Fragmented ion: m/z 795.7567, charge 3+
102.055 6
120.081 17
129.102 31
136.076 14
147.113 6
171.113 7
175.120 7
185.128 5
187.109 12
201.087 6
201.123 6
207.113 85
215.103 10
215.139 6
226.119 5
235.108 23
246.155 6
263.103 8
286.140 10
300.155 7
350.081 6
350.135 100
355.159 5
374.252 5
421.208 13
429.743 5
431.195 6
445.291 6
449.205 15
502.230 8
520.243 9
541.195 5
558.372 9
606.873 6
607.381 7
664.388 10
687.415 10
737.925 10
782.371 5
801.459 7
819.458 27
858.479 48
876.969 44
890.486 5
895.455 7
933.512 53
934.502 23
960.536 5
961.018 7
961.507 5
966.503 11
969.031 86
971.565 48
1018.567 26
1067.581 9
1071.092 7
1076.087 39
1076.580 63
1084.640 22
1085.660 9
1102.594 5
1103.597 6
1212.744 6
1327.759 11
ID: SFDVALDYFDKILGNEIAKAR, probability 99%
Elemental formula: C109H169N27O33 | Calculated mass: 2384.2376 Da | Error: +4.5 ppm | Backbone bonds with an ion: 19 of 20 | Source protein: Uncharacterized protein (MMP0432, Q6M040) | Residues: 38-58 | Species: Methanococcus maripaludis | Observed mass: 2384.248 Da | Residues the ladder does not order: S1-F2
Assignments: 175.120 [y1] | 246.155 [y2] | 374.252 [y3] | 445.291 [y4] | 558.372 [y5] | 687.415 [y6] | 801.459 [y7] | 858.479 [y8] | 429.743 [y8++] | 971.565 [y9] | 1084.640 [y10] | 1212.744 [y11] | 606.873 [y11++] | 1327.759 [y12] | 664.388 [y12++] | 737.925 [y13++] | 819.458 [y14++] | 876.969 [y15++] | 933.512 [y16++] | 969.031 [y17++] | 1018.567 [y18++] | 1076.087 [y19++] | 235.108 [b2] | 350.135 [b3] | 449.205 [b4] | 520.243 [b5] | 431.195 [b4-H2O] | 502.230 [b5-H2O] | 207.113 [a2] | 421.208 [a4] | 171.113 [internal VA] | 185.128 [internal AL] | 187.109 [internal DV-CO] | 215.103 [internal DV] | 263.103 [internal FD] | 286.140 [internal DVA] | 300.155 [internal ALD] | 541.195 [internal DYFD] | 102.055 [E immonium] | 120.081 [F immonium] | 136.076 [Y immonium] | 1076.580 [y19++ M+1]

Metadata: Species listed for the study: Nitratidesulfovibrio vulgaris str. Hildenborough and Methanococcus maripaludis S2. Recorded for this sample: treatment: monoculture; material: whole cells; medium: CCMA medium, anaerobic, 37 °C; time: stationary phase. Proteolytic enzyme: trypsin. Acquired on Orbitrap Exploris 480 with HCD.